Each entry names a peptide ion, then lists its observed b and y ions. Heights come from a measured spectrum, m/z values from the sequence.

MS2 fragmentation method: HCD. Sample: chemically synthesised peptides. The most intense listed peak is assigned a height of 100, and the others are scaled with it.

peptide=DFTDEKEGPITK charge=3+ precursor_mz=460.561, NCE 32
(147.113,100) [y1]
(559.290,51) [y10^2+]
(248.160,49) [y2]
(644.361,45) [y6]
(451.253,38) [y8^2+]
(508.767,26) [y9^2+]
(515.319,23) [y5]
(772.456,22) [y7]
(263.103,17) [b2]
(386.732,14) [y7^2+]
(458.297,10) [y4]
(632.825,9) [y11^2+]
(361.245,8) [y3]

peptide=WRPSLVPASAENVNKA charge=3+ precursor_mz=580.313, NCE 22
(500.757,100) [y10^2+]
(739.425,63) [b6]
(640.357,20) [b5]
(1000.506,18) [y10]
(370.216,16) [b6^2+]
(832.416,10) [y8]
(418.742,9) [b7^2+]
(674.347,6) [y6]
(454.261,5) [b8^2+]
(545.304,5) [y5]
(497.777,4) [b9^2+]
(745.384,4) [y7]
(903.453,4) [y9]
(332.193,3) [y3]
(704.373,3) [b13^2+]
(761.394,3) [b14^2+]
(550.291,2) [y11^2+]
(218.150,2) [y2]
(533.296,2) [b10^2+]
(597.817,2) [b11^2+]
(907.515,2) [b8]
(654.838,2) [b12^2+]
(416.712,2) [y8^2+]
(431.261,2) [y4]
(320.682,2) [b5^2+]
(825.442,2) [b15^2+]
(343.188,1) [b2]
(776.926,1) [y15^2+]
(527.273,1) [b4]
(373.196,1) [y7^2+]
(1065.584,1) [b10]
(698.875,1) [y14^2+]
(994.547,1) [b9]

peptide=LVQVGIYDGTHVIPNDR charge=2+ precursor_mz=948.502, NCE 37
(501.242,100) [y4]
(341.218,53) [b3]
(1286.612,53) [y11]
(1008.522,47) [y9]
(175.119,45) [y1]
(614.326,43) [y5]
(213.160,31) [b2]
(1456.718,30) [y13]
(1555.786,22) [y14]
(1123.549,22) [y10]
(713.394,16) [y6]